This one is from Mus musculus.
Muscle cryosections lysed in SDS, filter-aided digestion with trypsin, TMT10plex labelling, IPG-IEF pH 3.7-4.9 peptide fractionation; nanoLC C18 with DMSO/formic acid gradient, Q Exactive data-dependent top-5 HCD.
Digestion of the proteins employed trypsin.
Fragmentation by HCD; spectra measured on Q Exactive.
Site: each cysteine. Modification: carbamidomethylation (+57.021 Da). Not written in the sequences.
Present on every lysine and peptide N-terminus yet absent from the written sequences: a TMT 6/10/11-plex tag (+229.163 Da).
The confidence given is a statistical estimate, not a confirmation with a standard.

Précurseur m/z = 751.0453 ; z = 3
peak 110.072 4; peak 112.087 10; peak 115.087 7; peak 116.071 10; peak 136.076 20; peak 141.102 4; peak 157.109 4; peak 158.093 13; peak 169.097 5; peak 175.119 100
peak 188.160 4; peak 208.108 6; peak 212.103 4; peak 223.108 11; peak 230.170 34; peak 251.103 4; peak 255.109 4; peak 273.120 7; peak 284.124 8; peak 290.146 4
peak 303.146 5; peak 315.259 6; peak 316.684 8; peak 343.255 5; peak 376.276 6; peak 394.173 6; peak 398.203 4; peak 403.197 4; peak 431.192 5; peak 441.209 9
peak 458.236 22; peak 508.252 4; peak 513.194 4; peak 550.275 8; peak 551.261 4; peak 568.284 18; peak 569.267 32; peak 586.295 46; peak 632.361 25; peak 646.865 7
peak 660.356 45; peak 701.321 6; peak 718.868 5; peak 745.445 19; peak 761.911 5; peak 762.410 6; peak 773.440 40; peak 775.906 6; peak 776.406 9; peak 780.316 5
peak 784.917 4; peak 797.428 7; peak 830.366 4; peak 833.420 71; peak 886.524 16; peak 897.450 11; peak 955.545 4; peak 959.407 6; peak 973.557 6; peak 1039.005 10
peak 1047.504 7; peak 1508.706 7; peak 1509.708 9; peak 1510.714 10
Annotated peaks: {"y(1)": 175.119, "b(12)^2+": 833.420, "y(5)": 586.295, "b(4)": 660.356, "b(5)": 773.440, "cleaved tag": 230.170, "y(5)-NH3": 569.267, "a(4)": 632.361, "y(4)": 458.236, "imm(Y)": 136.076, "a(5)": 745.445, "y(5)-H2O": 568.284, "b(6)": 886.524, "y(1)-NH3": 158.093, "b(13)^2+": 897.450, "int. SY-CO": 223.108, "b(16)^2+": 1039.005, "imm(R-NH3)": 112.087, "b(11)^2+ isotope": 776.406, "y(4)-NH3": 441.209, "int. PAD": 284.124, "y(2)-NH3": 273.120, "b(9)^2+": 646.865, "b(7)": 973.557, "b(11)^2+": 775.906, "y(8)": 959.407, "a(1)": 315.259, "y(6)": 701.321, "b(1)": 343.255, "int. D(-h2o)GYI": 431.192, "int. PA": 169.097, "y(7)": 830.366, "y(1)-H2O": 157.109, "b(7)-H2O": 955.545, "int. PA-CO": 141.102, "y(2)": 290.146, "int. SY": 251.103}
Putative peptide: ID(-h2o)GYIISYREEDQPADR, probability 85% or none of these, probability 15%
Mods: dehydration on D2
Chemical formula: C96[13C]4H152N25[15N]O33
Monoisotopic mass: 2250.1120 Da
Mass error: +0.9 ppm
Cleavages seen: 12 of 16
Organism: Mus musculus
Observed mass: 2250.114 Da